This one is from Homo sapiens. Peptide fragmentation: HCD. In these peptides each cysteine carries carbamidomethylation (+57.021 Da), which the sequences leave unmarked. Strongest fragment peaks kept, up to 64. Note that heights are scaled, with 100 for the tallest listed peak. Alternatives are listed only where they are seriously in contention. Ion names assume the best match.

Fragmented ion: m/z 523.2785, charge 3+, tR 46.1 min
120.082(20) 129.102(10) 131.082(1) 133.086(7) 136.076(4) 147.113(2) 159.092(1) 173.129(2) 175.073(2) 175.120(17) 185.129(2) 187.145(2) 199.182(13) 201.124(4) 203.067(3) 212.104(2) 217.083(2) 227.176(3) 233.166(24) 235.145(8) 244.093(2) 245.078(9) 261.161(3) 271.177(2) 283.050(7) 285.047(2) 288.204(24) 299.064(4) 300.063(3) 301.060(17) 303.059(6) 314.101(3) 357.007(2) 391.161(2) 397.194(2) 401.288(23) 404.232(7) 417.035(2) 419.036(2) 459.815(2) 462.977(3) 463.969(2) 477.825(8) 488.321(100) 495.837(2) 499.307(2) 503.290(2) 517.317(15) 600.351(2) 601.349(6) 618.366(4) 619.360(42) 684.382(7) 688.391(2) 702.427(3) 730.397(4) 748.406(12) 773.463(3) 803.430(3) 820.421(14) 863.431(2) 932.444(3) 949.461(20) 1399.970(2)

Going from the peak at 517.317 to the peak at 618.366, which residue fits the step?
The step is 101.049; threonine (T) has residue mass 101.048 and matches it.

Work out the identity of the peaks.
175.120 -> y1+ +R | 288.204 -> y2+ +L | 401.288 -> y3+ +L | 488.321 -> y4+ +S | 619.360 -> y5+ +M | 748.406 -> y6+ +E | 863.431 -> y7+ +D | 404.232 -> b3+ +KFQ | 517.317 -> b4+ +L | 618.366 -> b5+ +T | 820.421 -> b7+ +SD | 949.461 -> b8+ +E | 271.177 -> y2-NH3+ | 601.349 -> y5-H2O+ | 730.397 -> y6-H2O+ | 499.307 -> b4-H2O+ | 600.351 -> b5-H2O+ | 932.444 -> b8-NH3+ | 173.129 -> internal-SL-CO | 175.073 -> internal-SD-CO | 199.182 -> internal-LL-CO | 201.124 -> internal-SL | 203.067 -> internal-SD | 217.083 -> internal-DE-CO | 227.176 -> internal-LL | 245.078 -> internal-DE | 120.082 -> immonium F

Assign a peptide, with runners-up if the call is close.
KFQLTSDEMSLLR
Confidence: near certain

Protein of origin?
Conserved oligomeric Golgi complex subunit 6 (COG6, Q9Y2V7), residues 159 to 171.

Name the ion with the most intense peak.
That peak, m/z 488.321, is y4+: the last 4 residues (SLLR), charge 1+.

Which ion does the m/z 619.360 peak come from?
The signal at m/z 619.360 is annotated y5+: the last 5 residues (MSLLR), charge 1+.